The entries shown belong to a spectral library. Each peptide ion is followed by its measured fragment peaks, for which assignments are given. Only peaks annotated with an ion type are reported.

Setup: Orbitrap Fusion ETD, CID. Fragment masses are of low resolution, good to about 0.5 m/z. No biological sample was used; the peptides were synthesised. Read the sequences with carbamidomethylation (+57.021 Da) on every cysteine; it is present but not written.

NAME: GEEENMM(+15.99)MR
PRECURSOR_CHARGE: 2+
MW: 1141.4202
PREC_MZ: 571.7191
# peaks
MZ:968.37 | intensity:10 | ann:b8
MZ:956.44 | intensity:19 | ann:y7
MZ:837.32 | intensity:9 | ann:b7
MZ:828.36 | intensity:10 | ann:y6 13C
MZ:827.39 | intensity:23 | ann:y6
MZ:820.31 | intensity:10 | ann:b7-NH3
MZ:699.30 | intensity:9 | ann:y5 13C
MZ:698.31 | intensity:32 | ann:y5
MZ:690.30 | intensity:11 | ann:b6
MZ:673.26 | intensity:9 | ann:b6-NH3
MZ:584.28 | intensity:17 | ann:y4
MZ:562.56 | intensity:100 | ann:parent-H2O(2+)
MZ:559.30 | intensity:10 | ann:b5
MZ:543.35 | intensity:21 | ann:y8(2+)
MZ:478.74 | intensity:29 | ann:y7(2+)
MZ:454.22 | intensity:8 | ann:y3 13C
MZ:453.21 | intensity:35 | ann:y3
MZ:445.23 | intensity:9 | ann:b4
MZ:306.20 | intensity:21 | ann:y2
MZ:187.12 | intensity:10 | ann:b2
How sure: 95%

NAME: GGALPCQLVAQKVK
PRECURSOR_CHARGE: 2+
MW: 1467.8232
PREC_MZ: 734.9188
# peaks
MZ:1323.70 | intensity:3 | ann:b13 13C
MZ:1322.71 | intensity:5 | ann:b13
MZ:1171.68 | intensity:30 | ann:y10 13C
MZ:1170.69 | intensity:62 | ann:y10
MZ:1095.59 | intensity:3 | ann:b11
MZ:1073.56 | intensity:4 | ann:y9
MZ:967.51 | intensity:3 | ann:b10
MZ:913.55 | intensity:4 | ann:y8
MZ:797.39 | intensity:5 | ann:b8
MZ:785.52 | intensity:5 | ann:y7
MZ:725.67 | intensity:24 | ann:parent-H2O(2+)
MZ:706.40 | intensity:5 | ann:y13(2+)
MZ:678.12 | intensity:6 | ann:y12(2+)
MZ:673.37 | intensity:3 | ann:y6 13C
MZ:672.46 | intensity:7 | ann:y6
MZ:655.36 | intensity:3 | ann:y6-NH3
MZ:642.53 | intensity:17 | ann:y11(2+)
MZ:586.01 | intensity:100 | ann:y10(2+)
MZ:574.40 | intensity:4 | ann:y5 13C
MZ:573.35 | intensity:11 | ann:y5
MZ:502.37 | intensity:3 | ann:y4
MZ:374.28 | intensity:4 | ann:y3
MZ:299.23 | intensity:4 | ann:b4
How sure: 99%

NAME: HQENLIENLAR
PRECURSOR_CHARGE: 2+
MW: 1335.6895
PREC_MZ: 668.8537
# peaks
MZ:1200.61 | intensity:10 | ann:y10 13C
MZ:1199.61 | intensity:18 | ann:y10
MZ:1072.59 | intensity:21 | ann:y9 13C
MZ:1071.60 | intensity:60 | ann:y9
MZ:943.52 | intensity:10 | ann:y8 13C
MZ:942.55 | intensity:28 | ann:y8
MZ:864.47 | intensity:13 | ann:b7
MZ:828.53 | intensity:14 | ann:y7
MZ:735.46 | intensity:10 | ann:b6
MZ:715.43 | intensity:21 | ann:y6
MZ:659.60 | intensity:100 | ann:parent-H2O(2+)
MZ:622.39 | intensity:17 | ann:b5
MZ:604.32 | intensity:15 | ann:b5-H2O
MZ:603.35 | intensity:10 | ann:y5 13C
MZ:602.39 | intensity:30 | ann:y5
MZ:600.51 | intensity:18 | ann:y10(2+)
MZ:473.31 | intensity:16 | ann:y4
MZ:266.18 | intensity:12 | ann:b2
How sure: 99%

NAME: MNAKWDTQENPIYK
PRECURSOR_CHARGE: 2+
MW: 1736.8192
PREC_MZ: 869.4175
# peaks
MZ:1591.71 | intensity:6 | ann:b13
MZ:1429.62 | intensity:8 | ann:b12 13C
MZ:1428.58 | intensity:18 | ann:b12
MZ:1421.71 | intensity:6 | ann:y11
MZ:1411.68 | intensity:3 | ann:b12-NH3
MZ:1294.59 | intensity:45 | ann:y10 13C
MZ:1293.58 | intensity:100 | ann:y10
MZ:1276.58 | intensity:4 | ann:y10-NH3
MZ:1275.63 | intensity:4 | ann:y10-H2O
MZ:1219.49 | intensity:9 | ann:b10 13C
MZ:1218.49 | intensity:26 | ann:b10
MZ:1201.47 | intensity:6 | ann:b10-NH3
MZ:1108.48 | intensity:23 | ann:y9 13C
MZ:1107.51 | intensity:70 | ann:y9
MZ:1105.47 | intensity:5 | ann:b9 13C
MZ:1104.54 | intensity:16 | ann:b9
MZ:1090.53 | intensity:3 | ann:y9-NH3
MZ:993.50 | intensity:13 | ann:y8 13C
MZ:992.51 | intensity:40 | ann:y8
MZ:976.45 | intensity:3 | ann:b8 13C
MZ:975.45 | intensity:6 | ann:b8
MZ:891.45 | intensity:9 | ann:y7
MZ:874.41 | intensity:4 | ann:y7-NH3
MZ:860.67 | intensity:31 | ann:parent-H2O(2+)
MZ:847.41 | intensity:10 | ann:b7
MZ:803.83 | intensity:9 | ann:y13(2+)
MZ:764.42 | intensity:4 | ann:y6 13C
MZ:763.45 | intensity:14 | ann:y6
MZ:746.61 | intensity:48 | ann:y12(2+) or b6
MZ:711.39 | intensity:16 | ann:y11(2+)
MZ:635.45 | intensity:6 | ann:y5 13C
MZ:634.41 | intensity:20 | ann:y5
MZ:632.32 | intensity:7 | ann:b5 13C
MZ:631.38 | intensity:22 | ann:b5
MZ:613.28 | intensity:8 | ann:b5-H2O
MZ:521.36 | intensity:5 | ann:y4 13C
MZ:520.38 | intensity:31 | ann:y4
MZ:445.24 | intensity:8 | ann:b4
MZ:428.25 | intensity:5 | ann:b4-NH3
MZ:427.25 | intensity:3 | ann:b4-H2O
MZ:317.13 | intensity:11 | ann:b3
MZ:310.26 | intensity:10 | ann:y2
How sure: 99%